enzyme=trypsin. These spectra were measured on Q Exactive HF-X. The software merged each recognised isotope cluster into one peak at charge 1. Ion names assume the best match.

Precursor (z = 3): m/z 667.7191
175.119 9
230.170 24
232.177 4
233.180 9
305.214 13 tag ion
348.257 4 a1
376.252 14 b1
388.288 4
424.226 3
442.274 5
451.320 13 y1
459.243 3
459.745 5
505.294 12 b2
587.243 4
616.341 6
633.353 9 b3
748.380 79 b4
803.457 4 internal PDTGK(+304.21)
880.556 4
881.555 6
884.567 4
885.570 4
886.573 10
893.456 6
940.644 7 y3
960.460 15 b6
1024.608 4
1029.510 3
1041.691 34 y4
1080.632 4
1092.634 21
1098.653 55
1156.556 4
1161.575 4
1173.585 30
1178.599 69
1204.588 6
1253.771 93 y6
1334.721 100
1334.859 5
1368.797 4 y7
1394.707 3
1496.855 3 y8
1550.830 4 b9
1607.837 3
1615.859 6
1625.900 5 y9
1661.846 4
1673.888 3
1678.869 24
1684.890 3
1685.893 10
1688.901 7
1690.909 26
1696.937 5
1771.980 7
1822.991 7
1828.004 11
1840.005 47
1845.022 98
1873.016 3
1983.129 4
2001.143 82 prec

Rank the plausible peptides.
(+304.21)-AEQDPDTGK(+304.21)K(+304.21)
Confidence in the match: secure

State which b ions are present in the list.
b1, b2, b3, b4, b6 and b9.

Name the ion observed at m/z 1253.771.
m/z 1253.771 is y6: the last 6 residues (PDTGKK), charge 1+.

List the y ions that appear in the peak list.
y1, y3, y4, y6, y7, y8 and y9.

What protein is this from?
Hepatoma-derived growth factor (HDGF, A0A9F5IPN4), residues 82 to 91.